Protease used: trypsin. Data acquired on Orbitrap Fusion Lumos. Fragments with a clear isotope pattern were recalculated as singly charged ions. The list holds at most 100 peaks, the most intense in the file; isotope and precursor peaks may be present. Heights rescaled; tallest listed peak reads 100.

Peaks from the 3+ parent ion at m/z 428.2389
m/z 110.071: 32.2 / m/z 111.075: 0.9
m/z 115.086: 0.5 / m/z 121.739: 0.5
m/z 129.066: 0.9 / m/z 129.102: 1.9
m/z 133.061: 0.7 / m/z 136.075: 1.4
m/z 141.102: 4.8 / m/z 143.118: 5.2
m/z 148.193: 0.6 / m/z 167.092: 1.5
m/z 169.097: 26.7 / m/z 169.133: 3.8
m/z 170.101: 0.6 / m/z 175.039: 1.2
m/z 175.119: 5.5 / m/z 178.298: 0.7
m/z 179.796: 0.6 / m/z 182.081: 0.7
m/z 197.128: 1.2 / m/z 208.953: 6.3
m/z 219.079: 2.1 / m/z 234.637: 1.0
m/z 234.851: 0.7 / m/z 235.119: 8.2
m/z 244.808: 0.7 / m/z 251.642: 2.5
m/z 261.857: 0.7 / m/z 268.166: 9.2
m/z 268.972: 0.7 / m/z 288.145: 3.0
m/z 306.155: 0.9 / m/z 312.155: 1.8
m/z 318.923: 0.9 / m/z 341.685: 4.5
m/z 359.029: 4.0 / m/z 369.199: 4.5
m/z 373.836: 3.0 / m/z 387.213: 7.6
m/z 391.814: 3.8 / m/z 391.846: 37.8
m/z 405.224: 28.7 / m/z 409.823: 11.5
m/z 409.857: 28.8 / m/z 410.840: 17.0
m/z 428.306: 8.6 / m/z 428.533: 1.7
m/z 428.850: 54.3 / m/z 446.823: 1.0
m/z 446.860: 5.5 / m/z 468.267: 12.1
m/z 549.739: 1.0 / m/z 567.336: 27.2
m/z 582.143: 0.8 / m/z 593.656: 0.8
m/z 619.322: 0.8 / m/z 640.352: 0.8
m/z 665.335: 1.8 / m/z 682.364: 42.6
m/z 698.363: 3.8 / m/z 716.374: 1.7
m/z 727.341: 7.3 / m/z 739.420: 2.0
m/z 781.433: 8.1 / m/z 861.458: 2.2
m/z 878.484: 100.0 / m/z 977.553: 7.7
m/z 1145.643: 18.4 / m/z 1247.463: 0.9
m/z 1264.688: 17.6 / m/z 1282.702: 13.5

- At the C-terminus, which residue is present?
  That is arginine (R).

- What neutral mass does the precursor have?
  That works out to 1281.695 Da: (m/z − 1.00728) × 3.

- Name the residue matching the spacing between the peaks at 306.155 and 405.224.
  Between the peaks lies a gap of 99.069, matching valine (V), for which the residue mass is 99.068.

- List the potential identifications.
  HPAVPVDVVH[Carbamidomethyl]R, probability 0.90

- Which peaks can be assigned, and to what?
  [(110.071, "immonium H"), (111.075, "immonium H+i"), (141.102, "PA-CO internal"), (169.097, "PA internal"), (169.133, "VP-CO internal"), (170.101, "PA internal+i"), (175.119, "y1"), (197.128, "VP internal"), (234.637, "y3^2"), (235.119, "b2"), (251.642, "b5^2"), (268.166, "PAV internal"), (288.145, "b3-H2O"), (306.155, "b3"), (312.155, "PVD internal"), (341.685, "y5^2"), (369.199, "y2"), (387.213, "b4-H2O"), (405.224, "b4"), (468.267, "y3"), (567.336, "y4"), (665.335, "y5-NH3"), (682.364, "y5"), (698.363, "b7-H2O"), (716.374, "b7"), (781.433, "y6"), (861.458, "y7-NH3"), (878.484, "y7"), (977.553, "y8"), (1145.643, "y10"), (1282.702, "p")]

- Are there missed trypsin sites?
  Missed sites: 0.

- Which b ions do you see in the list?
  b2, b3, b4, b5 and b7.